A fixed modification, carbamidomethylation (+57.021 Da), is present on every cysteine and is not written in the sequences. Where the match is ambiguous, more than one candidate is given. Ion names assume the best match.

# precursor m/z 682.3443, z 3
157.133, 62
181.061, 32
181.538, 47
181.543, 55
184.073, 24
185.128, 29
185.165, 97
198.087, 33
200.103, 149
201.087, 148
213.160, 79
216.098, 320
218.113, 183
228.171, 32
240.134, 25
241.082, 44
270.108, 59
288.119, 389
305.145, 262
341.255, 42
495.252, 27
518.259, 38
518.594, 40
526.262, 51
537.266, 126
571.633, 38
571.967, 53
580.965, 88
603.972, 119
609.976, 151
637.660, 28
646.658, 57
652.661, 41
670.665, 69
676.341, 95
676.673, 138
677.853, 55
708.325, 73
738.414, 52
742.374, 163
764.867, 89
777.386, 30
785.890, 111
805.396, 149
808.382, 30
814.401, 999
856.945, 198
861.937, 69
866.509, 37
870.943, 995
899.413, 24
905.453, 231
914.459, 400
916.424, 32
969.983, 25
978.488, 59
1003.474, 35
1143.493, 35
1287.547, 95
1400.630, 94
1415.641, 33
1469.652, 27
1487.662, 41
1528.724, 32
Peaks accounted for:
* 218.113 = y2
* 305.145 = y3
* 213.160 = b2
* 341.255 = b3
* 738.414 = b7
* 866.509 = b8
* 677.853 = b12++
* 742.374 = b13++
* 785.890 = b14++
* 814.401 = b15++
* 870.943 = b16++
* 914.459 = b17++
* 978.488 = b18++
* 200.103 = y2-H2O
* 201.087 = y2-NH3
* 288.119 = y3-NH3
* 805.396 = b15-H2O++
* 861.937 = b16-H2O++
* 905.453 = b17-H2O++
* 969.983 = b18-NH3++
* 185.165 = a2
* 676.341 = p-H2O+++
* 676.673 = p-NH3+++
* 198.087 = int. SQ-H2O
* 216.098 = int. SQ
* 228.171 = int. VK
* 526.262 = int. PNGEK
Sequences that fit:
* IVKPNGEKPDEFESGISQA (prob. 99%)
Theoretical neutral mass: 2044.0113 Da
Error: -0.1 ppm
Explained intensity: 72%
Backbone bonds with an ion: 11 of 18
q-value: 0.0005
From protein: Small ribosomal subunit protein eS7 (RPS7, P62081)
Position in protein: 8-26
Species: Homo sapiens
Precursor neutral mass: 2044.011 Da
Termini: one end was not made by the enzyme
Residues the ladder does not order: I1-V2, P4-E7, P9-F12

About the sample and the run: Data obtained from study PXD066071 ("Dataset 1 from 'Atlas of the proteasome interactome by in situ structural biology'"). The material is from Homo sapiens. Conditions of this sample: treatment: in situ SDA crosslinking with UV; fraction: SEC fraction 8. Enzyme used for proteolysis: trypsin. The instrument in this experiment was Orbitrap Eclipse.